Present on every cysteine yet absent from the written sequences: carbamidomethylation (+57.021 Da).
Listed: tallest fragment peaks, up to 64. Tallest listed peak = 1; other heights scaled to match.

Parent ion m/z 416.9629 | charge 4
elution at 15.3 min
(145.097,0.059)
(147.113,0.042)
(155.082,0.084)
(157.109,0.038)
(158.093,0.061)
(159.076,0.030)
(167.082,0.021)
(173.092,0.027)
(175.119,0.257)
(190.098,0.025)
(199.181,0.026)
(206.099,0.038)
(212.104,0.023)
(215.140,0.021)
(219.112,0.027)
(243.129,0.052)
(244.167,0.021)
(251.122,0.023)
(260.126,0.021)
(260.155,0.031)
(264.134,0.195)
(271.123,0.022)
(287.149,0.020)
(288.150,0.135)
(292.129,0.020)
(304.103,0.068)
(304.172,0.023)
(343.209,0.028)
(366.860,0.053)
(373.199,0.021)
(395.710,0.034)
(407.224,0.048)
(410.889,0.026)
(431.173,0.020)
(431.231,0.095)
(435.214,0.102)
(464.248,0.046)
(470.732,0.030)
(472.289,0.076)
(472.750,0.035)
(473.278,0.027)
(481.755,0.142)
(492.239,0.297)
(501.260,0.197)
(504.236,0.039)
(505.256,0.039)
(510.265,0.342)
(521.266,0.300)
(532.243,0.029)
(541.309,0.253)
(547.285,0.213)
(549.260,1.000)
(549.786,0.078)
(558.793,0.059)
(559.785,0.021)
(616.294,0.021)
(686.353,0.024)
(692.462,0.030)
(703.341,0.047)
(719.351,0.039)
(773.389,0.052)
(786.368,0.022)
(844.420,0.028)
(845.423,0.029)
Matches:
  RMFGGPGTASRPSSTR: very high, 99%
Chemical formula: C68H113N25O22S | Theoretical neutral mass: 1663.8213 Da | Error: +0.7 ppm | Matched intensity: 75% | Cleavages seen: 10 of 15 | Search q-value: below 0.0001
Peak labels: b5 549.260 | y10++ 510.265 | a5 521.266 | b4 492.239 | y1 175.119 | y5 547.285 | y10-H2O++ 501.260 | y9++ 481.755 | b2 288.150 | b3 435.214 | y8++ 431.231 | internal-GP 155.082 | y11-H2O++ 549.786 | y1-NH3 158.093 | y11++ 558.793 | internal-TA-CO 145.097 | y7-NH3 773.389 | a3 407.224 | b7 703.341 | a4 464.248 | y1-H2O 157.109 | y9-H2O++ 472.750 | y7++ 395.710 | a2 260.155 | internal-GT 159.076 | y8-NH3 isotope 845.423 | y8-NH3 844.420 | internal-TA 173.092 | y6-NH3 686.353 | internal-GGP 212.104 | b2-NH3 271.123 | b8-H2O 786.368 | internal-TAS 260.126 | b11++ 559.785

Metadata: The sample material stems from Bos taurus. Sample conditions: material: anterior pituitary; time: 21 weeks of age. Proteolytic enzyme: trypsin. Acquisition details: instrument Q Exactive HF, fragmentation HCD.